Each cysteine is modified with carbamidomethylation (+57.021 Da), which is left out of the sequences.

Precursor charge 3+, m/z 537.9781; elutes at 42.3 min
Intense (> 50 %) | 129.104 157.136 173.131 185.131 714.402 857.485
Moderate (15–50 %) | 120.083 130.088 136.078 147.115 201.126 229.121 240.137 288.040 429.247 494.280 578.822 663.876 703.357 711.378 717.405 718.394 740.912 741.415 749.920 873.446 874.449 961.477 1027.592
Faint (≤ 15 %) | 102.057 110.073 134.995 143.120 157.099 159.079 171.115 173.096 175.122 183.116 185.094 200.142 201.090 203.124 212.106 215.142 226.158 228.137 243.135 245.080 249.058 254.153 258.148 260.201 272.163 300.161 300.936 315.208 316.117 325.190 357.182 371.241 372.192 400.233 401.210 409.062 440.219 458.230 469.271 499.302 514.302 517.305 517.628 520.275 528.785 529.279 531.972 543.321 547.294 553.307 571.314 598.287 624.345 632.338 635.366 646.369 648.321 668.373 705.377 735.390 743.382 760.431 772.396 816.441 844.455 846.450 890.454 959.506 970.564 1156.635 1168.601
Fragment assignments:
- y(1)+, 147.115
- y(2)+, 260.201
- y(4)+, 517.305
- y(5)+, 632.338
- y(6)+, 760.431
- y(7)+, 857.485
- y(7)++, 429.247
- y(8)+, 970.564
- y(9)+, 1027.592
- y(9)++, 514.302
- y(10)+, 1156.635
- y(10)++, 578.822
- y(11)++, 635.366
- y(12)++, 663.876
- y(13)++, 714.402
- y(14)++, 749.920
- b(2)+, 185.131
- y(1)-H2O+, 129.104
- y(1)-NH3+, 130.088
- y(14)-H2O++, 740.912
- b(4)-H2O+, 325.190
- b(7)-H2O+, 624.345
- a(2)+, 157.136
- parent-H2O+++, 531.972
- int. GL-CO, 143.120
- int. TG, 159.079
- int. GL, 171.115
- int. AT, 173.096
- int. LE-CO, 215.142
- int. PK, 226.158
- int. LE, 243.135
- int. DE, 245.080
- int. TGL-H2O, 254.153
- int. TGL, 272.163
- int. GLE, 300.161
- int. GLEG, 357.182
- int. TGLE, 401.210
- int. PKDEQ, 598.287
- int. PKDEQI, 711.378
- imm(E), 102.057
- y(14)-H2O++ 13C, 741.415
Best hit: IATGLEGLPKDEQIK
Conf.: 99%
Modified residues: none | Elemental formula: C71H122N18O24 | Theoretical neutral mass: 1610.8879 Da | Intensity explained: 58% | Cleavages seen: 13 of 14 | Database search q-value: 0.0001 | Observed mass: 1610.912 Da | Residues whose order the peaks leave open: E12-Q13

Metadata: Experimental condition: material: bacterial cells; medium: meat simulation medium; time: exponential growth phase. For digestion, trypsin was used. Instrument: Q Exactive HF-X (fragmentation by HCD).